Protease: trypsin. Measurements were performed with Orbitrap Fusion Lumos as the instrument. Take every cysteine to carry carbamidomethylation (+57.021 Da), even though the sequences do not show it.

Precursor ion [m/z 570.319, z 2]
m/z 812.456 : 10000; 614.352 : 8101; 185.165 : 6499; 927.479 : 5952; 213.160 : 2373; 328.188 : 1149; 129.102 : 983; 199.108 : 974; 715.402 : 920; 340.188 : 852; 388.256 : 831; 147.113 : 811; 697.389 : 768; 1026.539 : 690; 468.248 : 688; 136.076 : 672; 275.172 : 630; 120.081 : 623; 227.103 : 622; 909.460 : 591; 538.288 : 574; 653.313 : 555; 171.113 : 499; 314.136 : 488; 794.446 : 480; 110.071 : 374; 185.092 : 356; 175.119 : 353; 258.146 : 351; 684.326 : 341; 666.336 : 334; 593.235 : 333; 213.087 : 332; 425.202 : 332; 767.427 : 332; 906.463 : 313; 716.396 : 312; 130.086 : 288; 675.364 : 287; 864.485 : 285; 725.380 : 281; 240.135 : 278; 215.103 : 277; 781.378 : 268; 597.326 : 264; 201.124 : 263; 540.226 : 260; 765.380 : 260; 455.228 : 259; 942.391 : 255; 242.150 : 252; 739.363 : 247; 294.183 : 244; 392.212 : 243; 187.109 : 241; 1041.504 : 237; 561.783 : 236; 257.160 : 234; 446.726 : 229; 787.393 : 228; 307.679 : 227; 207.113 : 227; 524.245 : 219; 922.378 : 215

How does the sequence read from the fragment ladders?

The precursor sits at m/z 570.319 with charge 2+, so the neutral mass is 1138.623 Da.

y series, C-terminal end first, starting from the mass of water plus a proton (19.018):
y1 147.113: +128.095 = K
y2 275.172: +128.059 = Q
y3 388.256: +113.084 = L/I
y5 614.352: +226.096 = a gap that fits E + P (order open)
y6 715.402: +101.050 = T
y7 812.456: +97.054 = P
y8 927.479: +115.023 = D
Delta mass, final y ion to intact peptide (MH+): 212.15 = a gap that fits L/I + V (order open)

b fragments, read from the N-terminus, starting with one proton (1.007):
b2 213.160: +212.153 = a gap that fits L/I + V (order open)
b3 328.188: +115.028 = D

So far the sequence reads <212.153>DPT<226.096>LQK, with masses in place of the unread parts. L is written for L/I.

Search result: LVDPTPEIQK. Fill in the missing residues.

212.153: LV, 212.152 by calculation
226.096: PE, 226.095 by calculation
Whole peptide: calculated 1138.623 Da, measured 1138.623.

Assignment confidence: 99%
Peak identities:
* 129.10 = y1-H2O
* 130.09 = y1-NH3
* 147.11 = y1
* 171.11 = PT-CO internal
* 185.09 = DP-CO internal
* 185.17 = a2
* 187.11 = VD-CO internal
* 199.11 = PT internal
* 213.09 = DP internal
* 213.16 = b2
* 215.10 = VD internal
* 227.10 = PE internal
* 242.15 = IQ internal
* 257.16 = y2-H2O
* 258.15 = y2-NH3
* 275.17 = y2
* 307.68 = y5^2
* 314.14 = DPT internal
* 328.19 = b3
* 340.19 = PEI internal
* 388.26 = y3
* 425.20 = PTPE internal
* 468.25 = PEIQ internal
* 538.29 = PTPEI internal
* 597.33 = y5-NH3
* 614.35 = y5
* 697.39 = y6-H2O
* 715.40 = y6
* 794.45 = y7-H2O
* 812.46 = y7
* 927.48 = y8